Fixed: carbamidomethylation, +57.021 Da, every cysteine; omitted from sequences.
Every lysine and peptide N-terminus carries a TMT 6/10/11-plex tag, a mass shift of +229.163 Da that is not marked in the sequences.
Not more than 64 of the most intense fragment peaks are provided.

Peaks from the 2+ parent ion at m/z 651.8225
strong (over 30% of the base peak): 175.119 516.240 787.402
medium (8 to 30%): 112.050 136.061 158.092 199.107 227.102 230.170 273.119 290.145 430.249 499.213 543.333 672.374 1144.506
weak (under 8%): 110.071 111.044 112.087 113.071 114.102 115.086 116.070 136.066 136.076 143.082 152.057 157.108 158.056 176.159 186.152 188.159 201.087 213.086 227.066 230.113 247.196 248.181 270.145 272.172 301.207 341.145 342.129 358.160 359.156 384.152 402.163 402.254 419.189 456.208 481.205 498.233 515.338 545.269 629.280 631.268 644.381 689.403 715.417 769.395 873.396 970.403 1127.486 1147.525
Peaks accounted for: y1 175.119, y2 290.145, y3 419.189, y4 516.240, y5 631.268, b3 543.333, b4 672.374, b5 787.402, y1-H2O 157.108, y1-NH3 158.092, y2-NH3 273.119, y3-NH3 402.163, y4-H2O 498.233, y4-NH3 499.213, b5-H2O 769.395, a3 515.338, a4 644.381, int(PE-CO) 199.107, int(DP) 213.086, int(PE) 227.102, int(EDP) 342.129, Imm-R-NH3 112.087, intact tag 230.170
Peptide: VVDEDPEDR
Probability: 55%
Also possible: VVDEDPDER (20%)
Neutral mass: 1301.630 Da

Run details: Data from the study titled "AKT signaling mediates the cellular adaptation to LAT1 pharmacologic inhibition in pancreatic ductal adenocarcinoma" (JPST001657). The sample was prepared from Homo sapiens. Conditions of this sample: strain: MIA PaCa-2; material: cells. The protease here was trypsin. Spectra were acquired on Q Exactive.